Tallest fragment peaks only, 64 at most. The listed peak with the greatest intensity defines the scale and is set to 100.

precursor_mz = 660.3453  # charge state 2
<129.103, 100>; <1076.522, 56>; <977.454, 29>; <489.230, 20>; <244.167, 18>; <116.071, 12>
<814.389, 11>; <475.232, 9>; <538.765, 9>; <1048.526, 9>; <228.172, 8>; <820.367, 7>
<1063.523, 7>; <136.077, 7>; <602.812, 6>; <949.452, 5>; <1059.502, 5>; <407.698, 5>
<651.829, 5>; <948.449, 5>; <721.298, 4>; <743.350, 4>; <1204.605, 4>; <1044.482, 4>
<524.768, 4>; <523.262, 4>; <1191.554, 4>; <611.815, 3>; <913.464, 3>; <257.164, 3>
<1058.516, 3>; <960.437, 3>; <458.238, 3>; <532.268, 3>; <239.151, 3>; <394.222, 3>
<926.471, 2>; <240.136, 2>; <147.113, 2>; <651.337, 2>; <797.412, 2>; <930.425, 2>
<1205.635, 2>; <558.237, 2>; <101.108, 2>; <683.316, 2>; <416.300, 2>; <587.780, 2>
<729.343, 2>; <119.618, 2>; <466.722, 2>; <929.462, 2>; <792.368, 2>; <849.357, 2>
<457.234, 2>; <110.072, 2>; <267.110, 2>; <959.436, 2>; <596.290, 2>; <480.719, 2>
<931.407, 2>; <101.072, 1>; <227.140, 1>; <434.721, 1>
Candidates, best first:
1. KQHEGYAYVKP [99%]
Molecular formula: C61H90N16O17
Precursor mass error: +6.9 ppm
Cleavages seen: 9 of 10
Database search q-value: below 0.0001
Fragment ions: [(116.071, "y1 +P"), (244.167, "y2 +K"), (926.471, "y8"), (1063.523, "y9 +H"), (532.268, "y9(2+)"), (596.290, "y10(2+) +Q"), (257.164, "b2 +KQ"), (394.222, "b3 +H"), (523.262, "b4 +E"), (743.350, "b6 +GY"), (814.389, "b7 +A"), (407.698, "b7(2+)"), (977.454, "b8 +Y"), (489.230, "b8(2+)"), (1076.522, "b9 +V"), (538.765, "b9(2+)"), (1204.605, "b10 +K"), (602.812, "b10(2+)"), (227.140, "y2-NH3"), (587.780, "y10-NH3(2+)"), (239.151, "b2-H2O"), (240.136, "b2-NH3"), (959.436, "b8-H2O"), (960.437, "b8-NH3"), (480.719, "b8-NH3(2+)"), (1058.516, "b9-H2O"), (1059.502, "b9-NH3"), (101.108, "a1"), (949.452, "a8"), (1048.526, "a9"), (651.337, "p-H2O(2+)"), (651.829, "p-NH3(2+)"), (228.172, "int(VK)"), (267.110, "int(HE)"), (101.072, "Imm-Q"), (110.072, "Imm-H"), (136.077, "Imm-Y")]

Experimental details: Species of origin: Acididesulfobacillus acetoxydans. The digesting enzyme was trypsin. Instrument: Orbitrap Exploris 480; fragmentation: HCD.